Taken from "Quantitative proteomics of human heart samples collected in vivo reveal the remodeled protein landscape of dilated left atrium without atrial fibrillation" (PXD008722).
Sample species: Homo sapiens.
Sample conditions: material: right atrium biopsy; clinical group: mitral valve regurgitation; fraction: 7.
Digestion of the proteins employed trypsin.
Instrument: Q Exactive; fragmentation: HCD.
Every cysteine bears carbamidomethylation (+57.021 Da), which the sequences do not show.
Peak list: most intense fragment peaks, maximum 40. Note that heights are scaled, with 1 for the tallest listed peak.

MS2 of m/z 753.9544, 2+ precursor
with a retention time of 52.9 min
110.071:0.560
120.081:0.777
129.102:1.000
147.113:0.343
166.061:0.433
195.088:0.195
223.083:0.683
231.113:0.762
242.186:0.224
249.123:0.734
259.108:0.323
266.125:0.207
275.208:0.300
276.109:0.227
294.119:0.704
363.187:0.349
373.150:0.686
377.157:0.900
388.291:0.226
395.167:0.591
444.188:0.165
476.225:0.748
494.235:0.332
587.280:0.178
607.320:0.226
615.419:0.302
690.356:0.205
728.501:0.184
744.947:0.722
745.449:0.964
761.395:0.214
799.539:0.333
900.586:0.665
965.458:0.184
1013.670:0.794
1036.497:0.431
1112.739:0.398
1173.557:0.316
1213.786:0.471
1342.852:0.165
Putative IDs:
1. (+27.99)-HGATVLTALGGILKK	0.90
Mods: formylation on the N-terminus
Chemical formula: C68H119N19O19
Theoretical neutral mass: 1505.8930 Da
Precursor error: +0.9 ppm
Matched intensity: 72%
Cleavages seen: 12 of 14
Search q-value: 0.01
Source protein: Myoglobin (MB, P02144)
Residues: 65-79
Measured neutral mass: 1505.894 Da
Residues whose order the peaks leave open: G10-I12
Assignments: 147.113 is y1 | 275.208 is y2 | 388.291 is y3 | 615.419 is y6 | 728.501 is y7 | 799.539 is y8 | 900.586 is y9 | 1013.670 is y10 | 1112.739 is y11 | 1213.786 is y12 | 166.061 is b1 | 223.083 is b2 | 294.119 is b3 | 395.167 is b4 | 494.235 is b5 | 607.320 is b6 | 129.102 is y1-H2O | 276.109 is b3-H2O | 377.157 is b4-H2O | 476.225 is b5-H2O | 690.356 is b7-H2O | 761.395 is b8-H2O | 195.088 is a2 | 266.125 is a3 | 744.947 is precursor-H2O 2+ | 242.186 is internal-LK | 110.071 is H immonium | 745.449 is precursor-H2O 2+ isotope